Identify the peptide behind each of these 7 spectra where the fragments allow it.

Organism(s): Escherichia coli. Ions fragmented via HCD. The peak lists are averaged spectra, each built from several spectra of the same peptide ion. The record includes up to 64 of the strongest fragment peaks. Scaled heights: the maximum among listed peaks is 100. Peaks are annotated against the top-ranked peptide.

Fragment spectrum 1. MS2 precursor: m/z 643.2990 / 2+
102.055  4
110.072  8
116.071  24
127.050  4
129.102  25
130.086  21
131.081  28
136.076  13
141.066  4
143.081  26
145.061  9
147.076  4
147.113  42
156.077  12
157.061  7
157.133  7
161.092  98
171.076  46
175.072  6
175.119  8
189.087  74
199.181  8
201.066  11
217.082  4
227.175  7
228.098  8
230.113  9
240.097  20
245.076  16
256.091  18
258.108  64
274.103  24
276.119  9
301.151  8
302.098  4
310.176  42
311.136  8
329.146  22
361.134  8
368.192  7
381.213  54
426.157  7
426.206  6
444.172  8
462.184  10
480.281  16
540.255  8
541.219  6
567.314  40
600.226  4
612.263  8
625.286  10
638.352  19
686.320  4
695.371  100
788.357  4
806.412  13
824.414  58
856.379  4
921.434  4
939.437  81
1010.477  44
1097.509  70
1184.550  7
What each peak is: immonium E (102.055), y1-H2O (129.102), y1-NH3 (130.086), immonium Y (136.076), internal-SS-CO (147.076), y1 (147.113), internal-SS-H2O (157.061), a2 (161.092), b2-H2O (171.076), internal-SS (175.072), b2 (189.087), internal-DE-CO (217.082), internal-DE (245.076), internal-SAD-H2O (256.091), b3-H2O (258.108), internal-SAD (274.103), b3 (276.119), internal-DEG (302.098), y2 (310.176), b4-H2O (329.146), internal-SSAD (361.134), y3 (381.213), b5-H2O (444.172), b5 (462.184), y4 (480.281), y11-H2O++ (540.255), y5 (567.314), y6 (638.352), y7 (695.371), y8-H2O (806.412), y8 (824.414), y9-H2O (921.434), y9 (939.437), y10 (1010.477), y11 (1097.509), y12 (1184.550)
Sequences that fit:
1. TSSADEGASVAYK | 99%
Bonds covered: 12 of 12

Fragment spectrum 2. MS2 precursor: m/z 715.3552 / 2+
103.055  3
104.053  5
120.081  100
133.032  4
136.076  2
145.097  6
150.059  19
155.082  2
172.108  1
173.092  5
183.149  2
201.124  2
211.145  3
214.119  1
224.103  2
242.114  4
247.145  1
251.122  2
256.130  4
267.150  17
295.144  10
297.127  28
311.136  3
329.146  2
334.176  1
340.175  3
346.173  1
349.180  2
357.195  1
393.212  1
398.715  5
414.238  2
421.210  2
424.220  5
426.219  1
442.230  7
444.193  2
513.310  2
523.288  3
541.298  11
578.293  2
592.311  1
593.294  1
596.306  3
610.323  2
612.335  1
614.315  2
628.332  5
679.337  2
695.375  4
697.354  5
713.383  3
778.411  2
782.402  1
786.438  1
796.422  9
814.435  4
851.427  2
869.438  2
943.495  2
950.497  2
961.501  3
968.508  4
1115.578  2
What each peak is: immonium M (104.053), immonium F (120.081), a2 (145.097), y1 (150.059), b2-H2O (155.082), b2 (173.092), internal-SL (201.124), internal-PGS-H2O (224.103), internal-PGS (242.114), internal-VF (247.145), internal-FF-CO (267.150), internal-FF (295.144), y2 (297.127), internal-PGSS (329.146), internal-SVF (334.176), internal-SSVF (421.210), internal-PGSSL (442.230), y3 (444.193), internal-PGSSLV (541.298), b7-H2O (596.306), b7 (614.315), b8-H2O (695.375), b8 (713.383), b9-H2O (782.402), b10-H2O (869.438), b11-H2O (968.508), b12-H2O (1115.578)
Sequences that fit:
1. TAPGSSLVSSVFFM | 90%
Bonds covered: 6 of 13

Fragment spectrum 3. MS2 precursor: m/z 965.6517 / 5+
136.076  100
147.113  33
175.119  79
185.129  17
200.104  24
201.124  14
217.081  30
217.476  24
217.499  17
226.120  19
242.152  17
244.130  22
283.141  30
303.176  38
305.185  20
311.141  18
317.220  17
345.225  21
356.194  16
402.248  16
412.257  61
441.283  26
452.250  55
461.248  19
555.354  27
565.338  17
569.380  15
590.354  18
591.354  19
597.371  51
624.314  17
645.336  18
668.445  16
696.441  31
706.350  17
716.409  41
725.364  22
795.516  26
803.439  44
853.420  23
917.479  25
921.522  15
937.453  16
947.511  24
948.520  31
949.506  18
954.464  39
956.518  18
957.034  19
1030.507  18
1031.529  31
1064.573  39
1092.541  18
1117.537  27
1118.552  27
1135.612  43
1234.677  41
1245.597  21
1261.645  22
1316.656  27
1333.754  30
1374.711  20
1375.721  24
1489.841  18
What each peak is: immonium Y (136.076), y1 (175.119), b2 (217.081), internal-TAA-H2O (226.120), internal-TAA (244.130), y4 (461.248), y5 (624.314), y6 (725.364), y7 (853.420), y25+++ (937.453), y8 (954.464), y9 (1117.537), y9 iso1 (1118.552), y10 (1245.597), y11 (1316.656)
Sequences that fit:
1. TDAQN(deam)TAAYIGN(deam)GDRAETYTGGLKYDANNIYLAAQYTQTYNATR | 25%
2. TDAQNTAAYIGN(deam)GDRAETYTGGLKYDANN(deam)IYLAAQYTQTYNATR | 25%
3. TDAQNTAAYIGN(deam)GDRAETYTGGLKYDAN(deam)NIYLAAQYTQTYNATR | 20%
4. TDAQN(deam)TAAYIGNGDRAETYTGGLKYDANN(deam)IYLAAQYTQTYNATR | 5%

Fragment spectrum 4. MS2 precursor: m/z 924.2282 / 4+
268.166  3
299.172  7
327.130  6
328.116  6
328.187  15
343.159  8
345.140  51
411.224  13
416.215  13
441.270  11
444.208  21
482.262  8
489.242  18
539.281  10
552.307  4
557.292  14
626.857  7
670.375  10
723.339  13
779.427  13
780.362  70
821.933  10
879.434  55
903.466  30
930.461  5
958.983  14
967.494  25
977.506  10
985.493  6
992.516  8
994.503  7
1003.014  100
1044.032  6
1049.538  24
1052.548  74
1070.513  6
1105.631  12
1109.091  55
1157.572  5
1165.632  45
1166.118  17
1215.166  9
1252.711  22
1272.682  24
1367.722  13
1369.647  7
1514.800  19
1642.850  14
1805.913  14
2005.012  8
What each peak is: internal-VAQ (299.172), internal-TQD-H2O (327.130), internal-DVL (328.187), internal-QDV (343.159), internal-TQD (345.140), y3 (411.224), internal-DVLL (441.270), internal-TQDV (444.208), y4 (482.262), y11++ (626.857), y7 (779.427), y14++ (821.933), y15++ (903.466), y16-NH3++ (958.983), y16++ (967.494), y17-NH3++ (994.503), y17++ (1003.014), y18-NH3++ (1044.032), y18++ (1052.548), y10 (1105.631), y19++ (1109.091), y20++ (1165.632), y20++ iso1 (1166.118), y21++ (1215.166), y11 (1252.711), y22++ (1272.682), y12 (1367.722), y13 (1514.800), y14 (1642.850), y15 (1805.913), y17 (2005.012)
Sequences that fit:
1. TNTSGFANKTQDVLLVAQYQFDFGLRPSIAYTK | 99%
Bonds covered: 16 of 32

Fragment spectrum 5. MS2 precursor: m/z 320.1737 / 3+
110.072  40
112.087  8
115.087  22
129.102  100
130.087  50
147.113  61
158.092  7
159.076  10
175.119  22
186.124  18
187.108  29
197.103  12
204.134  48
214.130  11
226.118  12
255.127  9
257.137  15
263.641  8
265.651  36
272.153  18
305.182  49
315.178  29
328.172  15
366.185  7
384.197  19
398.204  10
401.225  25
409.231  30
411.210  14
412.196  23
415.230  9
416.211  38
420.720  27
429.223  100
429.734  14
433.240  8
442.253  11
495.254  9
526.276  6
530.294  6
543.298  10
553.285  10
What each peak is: immonium R-NH3 (112.087), y1-H2O (129.102), y1-NH3 (130.087), y1 (147.113), b3++ (158.092), b2 (159.076), y2-H2O (186.124), y2-NH3 (187.108), y2 (204.134), internal-GR (214.130), internal-PQ (226.118), b5-NH3++ (255.127), y5-NH3++ (257.137), b5++ (263.641), y5++ (265.651), y3 (305.182), b3 (315.178), internal-GRN (328.172), a4 (401.225), b4-H2O (411.210), b4-NH3 (412.196), y4-H2O (415.230), y4-NH3 (416.211), y8-NH3++ (420.720), b4 (429.223), y4 (433.240), b5 (526.276), y5 (530.294)
Sequences that fit:
1. TGRNPQTGK | 99%
Bonds covered: 7 of 8

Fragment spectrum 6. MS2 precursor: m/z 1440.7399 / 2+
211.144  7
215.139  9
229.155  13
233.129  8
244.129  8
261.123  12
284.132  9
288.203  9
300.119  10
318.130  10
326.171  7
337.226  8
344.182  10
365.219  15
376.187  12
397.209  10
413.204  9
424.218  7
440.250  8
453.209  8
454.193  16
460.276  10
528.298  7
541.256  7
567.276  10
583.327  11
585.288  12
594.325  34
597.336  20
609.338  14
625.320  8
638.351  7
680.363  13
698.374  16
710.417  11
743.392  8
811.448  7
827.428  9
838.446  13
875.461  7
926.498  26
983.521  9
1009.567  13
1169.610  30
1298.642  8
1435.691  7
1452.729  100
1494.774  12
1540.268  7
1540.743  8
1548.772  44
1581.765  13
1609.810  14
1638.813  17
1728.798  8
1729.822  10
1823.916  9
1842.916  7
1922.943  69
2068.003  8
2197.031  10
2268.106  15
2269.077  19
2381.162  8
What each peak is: b2 (215.139), y4 (460.276), y5 (597.336), y6 (710.417), y9 (1009.567), y13 (1494.774), y14 (1609.810), y16 (1823.916), y18 (2068.003), y19 (2197.031), y20 (2268.106), y20 iso1 (2269.077), y21 (2381.162)
Sequences that fit:
1. TIATLLAEDETLDENELGEILHAIEK | 90%
Bonds covered: 12 of 25

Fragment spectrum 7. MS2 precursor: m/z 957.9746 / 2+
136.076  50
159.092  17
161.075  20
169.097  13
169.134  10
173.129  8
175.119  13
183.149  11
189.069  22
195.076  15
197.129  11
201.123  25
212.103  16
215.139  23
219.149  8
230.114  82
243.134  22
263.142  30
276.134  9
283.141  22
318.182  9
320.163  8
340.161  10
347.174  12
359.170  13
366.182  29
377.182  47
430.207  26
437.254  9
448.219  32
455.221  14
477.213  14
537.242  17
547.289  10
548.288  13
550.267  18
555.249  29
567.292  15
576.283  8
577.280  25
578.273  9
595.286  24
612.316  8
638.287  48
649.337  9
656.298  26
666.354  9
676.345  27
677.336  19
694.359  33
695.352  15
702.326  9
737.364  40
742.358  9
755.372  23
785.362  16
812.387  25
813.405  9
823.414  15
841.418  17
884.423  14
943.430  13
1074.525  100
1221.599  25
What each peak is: internal-GM-CO (161.075), internal-TV-CO (173.129), internal-GM (189.069), internal-TV (201.123), b2-H2O (212.103), b2 (230.114), y2 (263.142), internal-QF (276.134), internal-PGQ (283.141), internal-AFV (318.182), y3 (320.163), internal-PGQG (340.161), internal-QFA (347.174), b3-H2O (359.170), internal-FAF (366.182), b3 (377.182), b4-H2O (430.207), b4 (448.219), internal-PGQGSQ (555.249), a5 (567.292), b5-H2O (577.280), b5 (595.286), a6 (666.354), b6-H2O (676.345), b6-NH3 (677.336), b6 (694.359), b6 iso1 (695.352), b7-H2O (823.414), b7 (841.418), y11 (1074.525), y12 (1221.599)
Sequences that fit:
1. TQFAFVFPGQGSQTVGML | 90%
Bonds covered: 8 of 17